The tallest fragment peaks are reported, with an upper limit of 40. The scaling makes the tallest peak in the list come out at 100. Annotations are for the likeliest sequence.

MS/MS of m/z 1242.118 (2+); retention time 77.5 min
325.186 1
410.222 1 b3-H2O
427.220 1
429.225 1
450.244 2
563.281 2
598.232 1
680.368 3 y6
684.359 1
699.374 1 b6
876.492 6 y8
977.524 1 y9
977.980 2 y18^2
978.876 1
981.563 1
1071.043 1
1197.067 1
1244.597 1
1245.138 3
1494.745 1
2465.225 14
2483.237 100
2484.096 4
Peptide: QWLTGLQYMNDGVTPVMVTTTK
Conf.: 60%
Other candidates: nothing close
Observed mass: 2482.221 Da

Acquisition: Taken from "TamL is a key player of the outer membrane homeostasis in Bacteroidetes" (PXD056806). Organism(s): Flavobacterium johnsoniae. The sample: medium: CYE medium. enzyme=trypsin. Run on timsTOF Pro.